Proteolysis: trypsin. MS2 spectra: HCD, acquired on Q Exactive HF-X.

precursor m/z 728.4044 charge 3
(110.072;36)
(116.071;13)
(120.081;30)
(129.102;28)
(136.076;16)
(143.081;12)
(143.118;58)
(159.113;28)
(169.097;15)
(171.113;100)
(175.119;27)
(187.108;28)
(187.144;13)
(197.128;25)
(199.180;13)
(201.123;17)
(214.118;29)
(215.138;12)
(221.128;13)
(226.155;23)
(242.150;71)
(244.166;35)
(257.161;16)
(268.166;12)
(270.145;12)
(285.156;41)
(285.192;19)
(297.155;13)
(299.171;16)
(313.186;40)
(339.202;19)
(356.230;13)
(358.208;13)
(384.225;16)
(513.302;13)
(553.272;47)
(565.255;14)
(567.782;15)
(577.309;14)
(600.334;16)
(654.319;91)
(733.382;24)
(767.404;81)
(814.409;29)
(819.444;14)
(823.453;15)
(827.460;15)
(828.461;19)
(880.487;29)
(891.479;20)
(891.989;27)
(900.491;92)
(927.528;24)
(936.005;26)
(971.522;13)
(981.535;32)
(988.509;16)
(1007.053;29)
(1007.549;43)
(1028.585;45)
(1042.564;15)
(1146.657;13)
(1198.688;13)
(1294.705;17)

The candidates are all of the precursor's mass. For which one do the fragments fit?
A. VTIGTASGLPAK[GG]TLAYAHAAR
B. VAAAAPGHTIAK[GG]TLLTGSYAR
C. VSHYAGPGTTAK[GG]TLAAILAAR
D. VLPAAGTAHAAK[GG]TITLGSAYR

B - VAAAAPGHTIAK[GG]TLLTGSYAR.

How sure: almost certain
Fragment matches: 171.113 b2; 900.491 y16^2+; 654.319 y6; 767.404 y7; 242.150 b3; 143.118 a2; 553.272 y5; 1007.549 y19^2+ isotope; 285.156 AAAA internal; 313.186 b4; 110.072 H immonium; 981.535 y9; 214.118 AAA internal; 880.487 y8; 1007.053 y19^2+; 175.119 y1; 936.005 y17^2+; 197.128 TI-H2O internal; 891.479 y16-H2O^2+; 285.192 a4; 1294.705 y11; 136.076 Y immonium; 384.225 b5; 1042.564 y20^2+; 169.097 AP internal; 823.453 y14^2+; 577.309 PGHTIA internal; 187.144 TI-CO internal; 971.522 y18^2+; 297.155 AAPG internal; 356.230 a5; 143.081 AA internal; 215.138 TI internal